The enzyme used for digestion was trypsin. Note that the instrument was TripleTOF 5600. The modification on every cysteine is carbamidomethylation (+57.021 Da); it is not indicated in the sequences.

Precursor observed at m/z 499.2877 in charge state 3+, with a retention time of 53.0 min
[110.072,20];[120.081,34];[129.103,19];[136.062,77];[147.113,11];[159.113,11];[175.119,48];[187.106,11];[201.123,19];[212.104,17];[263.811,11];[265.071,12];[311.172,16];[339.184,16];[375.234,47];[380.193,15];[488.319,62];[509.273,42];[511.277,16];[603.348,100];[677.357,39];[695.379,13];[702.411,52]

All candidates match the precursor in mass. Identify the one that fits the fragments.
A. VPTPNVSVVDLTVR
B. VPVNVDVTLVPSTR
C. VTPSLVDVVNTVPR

A = VPTPNVSVVDLTVR. A count of matched b and y ions gives 7 for A, 1 for B and 2 for C.

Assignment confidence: very strong
Annotated peaks:
- 159.113: int. VS-CO
- 175.119: y1
- 187.106: int. VS
- 201.123: int. TV
- 212.104: int. PN
- 311.172: int. PNV
- 375.234: y3
- 488.319: y4
- 509.273: b5
- 603.348: y5
- 677.357: b7-H2O
- 695.379: b7
- 702.411: y6